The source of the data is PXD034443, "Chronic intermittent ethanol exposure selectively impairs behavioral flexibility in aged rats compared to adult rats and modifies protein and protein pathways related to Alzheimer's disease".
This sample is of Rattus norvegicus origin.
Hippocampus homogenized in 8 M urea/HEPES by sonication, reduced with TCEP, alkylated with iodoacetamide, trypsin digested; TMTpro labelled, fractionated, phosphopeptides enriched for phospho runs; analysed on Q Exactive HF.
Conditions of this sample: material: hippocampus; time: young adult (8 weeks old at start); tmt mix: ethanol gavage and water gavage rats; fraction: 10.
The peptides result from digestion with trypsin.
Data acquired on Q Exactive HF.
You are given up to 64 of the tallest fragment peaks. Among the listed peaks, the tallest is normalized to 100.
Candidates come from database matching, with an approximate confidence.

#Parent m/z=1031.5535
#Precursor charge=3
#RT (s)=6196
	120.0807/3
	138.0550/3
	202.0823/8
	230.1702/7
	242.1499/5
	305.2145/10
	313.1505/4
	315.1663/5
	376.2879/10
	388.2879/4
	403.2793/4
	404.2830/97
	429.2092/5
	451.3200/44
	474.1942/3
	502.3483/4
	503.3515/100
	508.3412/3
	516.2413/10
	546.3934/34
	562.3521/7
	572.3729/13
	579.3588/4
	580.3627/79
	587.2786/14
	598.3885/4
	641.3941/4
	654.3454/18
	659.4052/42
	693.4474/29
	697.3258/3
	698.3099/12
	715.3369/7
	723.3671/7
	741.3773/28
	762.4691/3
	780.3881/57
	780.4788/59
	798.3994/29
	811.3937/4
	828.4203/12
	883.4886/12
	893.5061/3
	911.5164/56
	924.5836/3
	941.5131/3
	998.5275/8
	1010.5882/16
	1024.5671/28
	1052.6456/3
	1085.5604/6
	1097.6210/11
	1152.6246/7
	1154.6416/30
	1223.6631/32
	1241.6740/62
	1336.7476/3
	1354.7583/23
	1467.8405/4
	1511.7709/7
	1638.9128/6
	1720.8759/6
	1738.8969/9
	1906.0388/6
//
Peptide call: [+304.2071]-VVC[+47.9847]SGLLQASNSNLISGSVMSIEK[+304.2071], good, 90%
Modified residues: a TMTpro tag on the N-terminus, trioxidation on C3 and a TMTpro tag on K24
Chemical formula: C118[13C]14H228N30[15N]4O45S2
Theoretical neutral mass: 3091.6390 Da
Matched intensity: 78%
Bonds covered: 20 of 23
Protein match: Prenylcysteine oxidase 1 (Pcyox1, Q99ML5)
Position in protein: 256-279
Organism: Rattus norvegicus
Neutral mass: 3091.639 Da
Residues the ladder does not order: S10-S12
Peak labels: 451.3200 [y1]; 580.3627 [y2]; 693.4474 [y3]; 780.4788 [y4]; 911.5164 [y5]; 1010.5882 [y6]; 1097.6210 [y7]; 1154.6416 [y8]; 1241.6740 [y9]; 1354.7583 [y10]; 1467.8405 [y11]; 404.2830 [b1]; 503.3515 [b2]; 654.3454 [b3]; 741.3773 [b4]; 798.3994 [b5]; 1024.5671 [b7]; 1152.6246 [b8]; 1223.6631 [b9]; 1511.7709 [b12]; 1738.8969 [b14]; 562.3521 [y2-H2O]; 762.4691 [y4-H2O]; 893.5061 [y5-H2O]; 1336.7476 [y10-H2O]; 723.3671 [b4-H2O]; 780.3881 [b5-H2O]; 1720.8759 [b14-H2O]; 376.2879 [a1]; 202.0823 [int SN]; 242.1499 [int LQ]; 315.1663 [int SNL]; 429.2092 [int NSNL]; 305.2145 [intact tag]